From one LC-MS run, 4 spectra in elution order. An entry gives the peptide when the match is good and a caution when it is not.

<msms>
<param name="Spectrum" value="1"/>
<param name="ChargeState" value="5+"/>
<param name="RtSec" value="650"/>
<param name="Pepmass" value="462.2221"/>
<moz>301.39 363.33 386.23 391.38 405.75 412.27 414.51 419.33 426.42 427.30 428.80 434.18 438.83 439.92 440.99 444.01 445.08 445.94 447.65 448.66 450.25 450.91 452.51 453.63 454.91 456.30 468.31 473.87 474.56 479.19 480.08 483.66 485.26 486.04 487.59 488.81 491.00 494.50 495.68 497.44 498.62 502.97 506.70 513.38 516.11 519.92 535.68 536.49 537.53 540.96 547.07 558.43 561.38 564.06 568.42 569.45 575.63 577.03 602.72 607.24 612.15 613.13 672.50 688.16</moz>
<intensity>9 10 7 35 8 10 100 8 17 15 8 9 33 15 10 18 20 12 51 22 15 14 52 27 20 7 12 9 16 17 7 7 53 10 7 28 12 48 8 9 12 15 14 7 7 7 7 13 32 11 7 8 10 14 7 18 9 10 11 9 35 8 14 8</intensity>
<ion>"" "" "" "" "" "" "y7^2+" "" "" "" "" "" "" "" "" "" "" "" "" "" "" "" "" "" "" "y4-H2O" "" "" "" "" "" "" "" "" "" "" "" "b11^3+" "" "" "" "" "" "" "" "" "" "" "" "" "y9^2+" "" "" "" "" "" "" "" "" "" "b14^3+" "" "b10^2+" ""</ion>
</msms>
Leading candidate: YHNHFHHNQQHPQQPMVK
How sure: 90%
Backbone bonds with an ion: 4 of 17 | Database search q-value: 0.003 | Observed mass: 2306.074 Da

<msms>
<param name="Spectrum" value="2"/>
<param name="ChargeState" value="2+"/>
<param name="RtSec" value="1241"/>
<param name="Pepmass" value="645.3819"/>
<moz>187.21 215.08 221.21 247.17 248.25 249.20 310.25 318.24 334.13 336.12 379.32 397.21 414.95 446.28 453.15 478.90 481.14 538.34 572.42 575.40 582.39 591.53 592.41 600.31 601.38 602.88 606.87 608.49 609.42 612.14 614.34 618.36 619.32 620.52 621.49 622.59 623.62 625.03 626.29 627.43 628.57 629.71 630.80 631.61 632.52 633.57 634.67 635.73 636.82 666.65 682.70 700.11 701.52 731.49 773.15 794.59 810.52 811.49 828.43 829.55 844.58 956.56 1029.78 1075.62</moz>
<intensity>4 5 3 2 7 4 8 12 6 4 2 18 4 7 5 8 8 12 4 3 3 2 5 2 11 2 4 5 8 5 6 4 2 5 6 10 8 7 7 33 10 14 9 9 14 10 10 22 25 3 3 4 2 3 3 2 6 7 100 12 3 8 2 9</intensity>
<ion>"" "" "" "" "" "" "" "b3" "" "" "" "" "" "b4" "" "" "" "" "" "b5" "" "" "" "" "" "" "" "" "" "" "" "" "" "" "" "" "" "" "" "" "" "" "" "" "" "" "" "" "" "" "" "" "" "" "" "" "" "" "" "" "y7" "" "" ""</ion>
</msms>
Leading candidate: FLGKELVQLDK
How sure: 45%
Alternatives: another sequence or form (55%)
Observed mass: 1288.749 Da

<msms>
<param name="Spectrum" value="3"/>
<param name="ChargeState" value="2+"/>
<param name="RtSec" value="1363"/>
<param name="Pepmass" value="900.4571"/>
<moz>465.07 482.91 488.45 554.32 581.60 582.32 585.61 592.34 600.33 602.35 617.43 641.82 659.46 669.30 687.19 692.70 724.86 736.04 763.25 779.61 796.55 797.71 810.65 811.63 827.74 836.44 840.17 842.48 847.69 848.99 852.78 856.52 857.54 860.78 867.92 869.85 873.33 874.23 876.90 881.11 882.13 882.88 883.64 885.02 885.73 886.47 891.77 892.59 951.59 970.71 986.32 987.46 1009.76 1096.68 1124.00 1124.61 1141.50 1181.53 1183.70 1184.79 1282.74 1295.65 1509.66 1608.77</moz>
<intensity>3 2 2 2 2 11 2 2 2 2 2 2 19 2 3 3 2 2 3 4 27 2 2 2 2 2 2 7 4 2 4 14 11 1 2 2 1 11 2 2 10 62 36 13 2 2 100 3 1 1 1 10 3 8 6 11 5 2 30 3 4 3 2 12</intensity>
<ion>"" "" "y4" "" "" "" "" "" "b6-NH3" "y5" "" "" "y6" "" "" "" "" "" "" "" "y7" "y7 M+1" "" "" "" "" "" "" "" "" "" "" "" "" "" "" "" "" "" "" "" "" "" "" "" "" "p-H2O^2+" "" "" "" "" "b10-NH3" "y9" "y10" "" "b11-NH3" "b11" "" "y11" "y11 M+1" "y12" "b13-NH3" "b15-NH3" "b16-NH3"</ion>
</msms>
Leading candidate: QNSSTVSSNVHGNTIVR
How sure: 99%
Backbone bonds with an ion: 8 of 16 | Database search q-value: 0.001 | Observed mass: 1798.900 Da

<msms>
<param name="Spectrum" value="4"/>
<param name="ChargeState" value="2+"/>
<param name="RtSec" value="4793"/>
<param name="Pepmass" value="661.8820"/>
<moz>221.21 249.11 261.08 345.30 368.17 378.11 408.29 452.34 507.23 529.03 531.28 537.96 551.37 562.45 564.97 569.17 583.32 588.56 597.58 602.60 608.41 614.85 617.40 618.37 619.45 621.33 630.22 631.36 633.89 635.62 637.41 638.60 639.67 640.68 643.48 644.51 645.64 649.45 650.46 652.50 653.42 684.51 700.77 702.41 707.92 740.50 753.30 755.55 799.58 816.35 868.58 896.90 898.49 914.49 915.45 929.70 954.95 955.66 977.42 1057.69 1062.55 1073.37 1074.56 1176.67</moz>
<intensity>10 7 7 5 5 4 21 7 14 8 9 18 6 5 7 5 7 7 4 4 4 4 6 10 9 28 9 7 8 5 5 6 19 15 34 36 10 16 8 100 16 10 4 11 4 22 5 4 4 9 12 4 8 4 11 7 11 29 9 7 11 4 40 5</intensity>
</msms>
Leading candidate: no confident match
Observed mass: 1321.749 Da

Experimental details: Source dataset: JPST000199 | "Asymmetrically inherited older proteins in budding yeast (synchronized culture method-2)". The sample comes from Saccharomyces cerevisiae. The study seeks yeast proteins whose older copies are preferentially retained by mother cells at division, which may contribute to replicative aging. Virgin G1 cells were grown through one synchronized cycle while newly synthesized proteins were labelled with stable-isotope amino acids; mother and daughter cells were then separated and their proteomes analysed in three datasets, each fractionated. Sample details: run type: fraction series; material: daughter cells; time: one synchronized cell cycle from virgin G1 cells; fraction: 20. Proteins were proteolysed with trypsin. Instrument for these spectra: LTQ Orbitrap. Expect fragment mass errors of up to 0.5 m/z.